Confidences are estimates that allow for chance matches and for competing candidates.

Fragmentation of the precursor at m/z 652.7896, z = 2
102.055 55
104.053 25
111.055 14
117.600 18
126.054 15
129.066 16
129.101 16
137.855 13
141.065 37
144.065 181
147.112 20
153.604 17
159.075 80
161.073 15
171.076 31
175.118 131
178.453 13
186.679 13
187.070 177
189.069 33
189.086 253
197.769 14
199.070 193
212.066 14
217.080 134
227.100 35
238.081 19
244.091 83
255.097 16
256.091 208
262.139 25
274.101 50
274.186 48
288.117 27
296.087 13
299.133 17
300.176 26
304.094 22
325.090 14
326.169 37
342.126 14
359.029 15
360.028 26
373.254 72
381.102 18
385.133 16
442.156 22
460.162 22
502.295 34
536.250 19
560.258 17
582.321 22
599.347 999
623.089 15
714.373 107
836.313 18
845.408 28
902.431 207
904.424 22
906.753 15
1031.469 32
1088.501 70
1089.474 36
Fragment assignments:
599.347 y5
189.086 a2
256.091 b3-H2O
902.431 y8
199.070 b2-H2O
187.070 GE internal
217.080 b2
175.118 y1
714.373 y6
244.091 GEG internal
159.075 TG internal
373.254 y3
1088.501 y10
102.055 imm. E
274.101 b3
274.186 y2
326.169 PEV internal
141.065 TG-H2O internal
227.100 PE internal
502.295 y4
189.069 GM internal
1031.469 y9
845.408 y7
288.117 TGE internal
104.053 imm. M
442.156 b5-H2O
582.321 y5-NH3
460.162 b5
304.094 GMD internal
385.133 b4-H2O
161.073 GM-CO internal
342.126 DPE internal
Match: DTGEGMDPEVVR
Confidence in the match: very high, 99%
Mods: none | Molecular formula: C52H85N15O22S | Intensity explained: 82% | Backbone bonds with an ion: 10 of 11 | Protein match: histidine kinase (NITMOv2_0173, A0A0K2G6N9) | Protein positions: 725-736 | Taxon: Nitrospira moscoviensis | Measured neutral mass: 1303.565 Da

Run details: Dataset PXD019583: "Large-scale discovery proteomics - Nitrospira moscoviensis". The sample was taken from Nitrospira moscoviensis. Sample conditions: run type: fraction series; strain: M-1; genome: NZ_CP011801.1; material: cells; medium: NOB mineral salts medium with nitrite; setting: membrane bioreactor, steady state; extract: soluble protein fraction, high pH reversed-phase fractionated; fraction: high pH fraction 1. Proteolysis was carried out with trypsin. MS instrument: Q Exactive.